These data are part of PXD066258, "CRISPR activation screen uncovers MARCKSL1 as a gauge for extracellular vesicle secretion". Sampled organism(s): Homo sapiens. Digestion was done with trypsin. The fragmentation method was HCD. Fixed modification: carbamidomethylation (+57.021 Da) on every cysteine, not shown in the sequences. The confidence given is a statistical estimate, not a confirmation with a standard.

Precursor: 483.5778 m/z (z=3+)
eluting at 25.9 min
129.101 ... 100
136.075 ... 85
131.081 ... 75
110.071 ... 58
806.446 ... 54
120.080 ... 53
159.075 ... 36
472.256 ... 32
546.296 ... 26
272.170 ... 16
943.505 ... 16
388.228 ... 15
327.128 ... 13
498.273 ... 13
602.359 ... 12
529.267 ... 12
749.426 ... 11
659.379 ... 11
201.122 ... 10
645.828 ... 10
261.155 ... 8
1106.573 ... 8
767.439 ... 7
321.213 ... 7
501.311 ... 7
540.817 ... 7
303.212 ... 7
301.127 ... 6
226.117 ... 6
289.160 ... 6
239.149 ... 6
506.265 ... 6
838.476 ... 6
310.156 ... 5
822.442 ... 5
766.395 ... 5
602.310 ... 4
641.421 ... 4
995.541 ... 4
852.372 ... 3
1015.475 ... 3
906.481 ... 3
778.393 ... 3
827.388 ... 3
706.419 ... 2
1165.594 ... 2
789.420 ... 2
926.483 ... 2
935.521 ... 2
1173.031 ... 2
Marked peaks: y2+ +NR at 289.160, y3+ +V at 388.228, y4+ +I at 501.311, y5+ +T at 602.359, y6+ +F at 749.426, y7+ +G at 806.446, y8+ +H at 943.505, y8++ at 472.256, y9+ +Y at 1106.573, y10++ +P at 602.310, y11++ +S at 645.828, b2+ +SA at 159.075, y7-NH3+ at 789.420, y8-NH3+ at 926.483, a2+ at 131.081, internal YH at 301.127, immonium H at 110.071, immonium F at 120.080, immonium Y at 136.075
Top hit: SASPYHGFTIVNR, probability 0.99
Mods: none
Explained intensity: 62%
Cleavages seen: 10 of 12
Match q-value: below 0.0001
From protein: mRNA-decapping enzyme 1A (DCP1A, Q9NPI6)
Order not shown by the fragments: S1-A2, N12-R13